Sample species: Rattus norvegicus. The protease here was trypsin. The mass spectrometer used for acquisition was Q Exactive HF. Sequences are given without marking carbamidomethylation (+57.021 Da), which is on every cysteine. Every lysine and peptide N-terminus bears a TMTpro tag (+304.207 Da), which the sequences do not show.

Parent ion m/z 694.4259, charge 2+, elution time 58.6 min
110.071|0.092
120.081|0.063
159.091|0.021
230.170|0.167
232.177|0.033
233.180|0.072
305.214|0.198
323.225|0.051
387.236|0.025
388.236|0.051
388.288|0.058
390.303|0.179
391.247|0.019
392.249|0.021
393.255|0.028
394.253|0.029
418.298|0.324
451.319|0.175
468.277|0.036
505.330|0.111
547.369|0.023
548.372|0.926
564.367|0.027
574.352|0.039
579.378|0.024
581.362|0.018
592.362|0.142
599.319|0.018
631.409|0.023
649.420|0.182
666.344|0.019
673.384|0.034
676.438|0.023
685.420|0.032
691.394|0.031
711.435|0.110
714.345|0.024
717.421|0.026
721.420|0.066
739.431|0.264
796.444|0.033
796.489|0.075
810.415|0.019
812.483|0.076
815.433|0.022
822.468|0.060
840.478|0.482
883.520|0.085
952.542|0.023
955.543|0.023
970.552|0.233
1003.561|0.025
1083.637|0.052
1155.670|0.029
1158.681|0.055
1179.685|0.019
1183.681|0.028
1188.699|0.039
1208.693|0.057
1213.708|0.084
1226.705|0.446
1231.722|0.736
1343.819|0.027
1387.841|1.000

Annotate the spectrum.
120.081 = F immonium, 305.214 = cleaved tag, 390.303 = a1, 418.298 = b1, 451.319 = y1, 505.330 = b2, 548.372 = y2, 564.367 = a3, 574.352 = b3-H2O, 592.362 = b3, 631.409 = y3-H2O, 649.420 = y3, 685.420 = precursor-H2O 2+, 711.435 = a4, 721.420 = b4-H2O, 739.431 = b4, 796.489 = y4, 812.483 = a5, 822.468 = b5-H2O, 840.478 = b5, 883.520 = y5, 952.542 = y6-H2O, 970.552 = y6, 1387.841 = precursor

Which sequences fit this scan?
ISSFTPK (confident, 99%)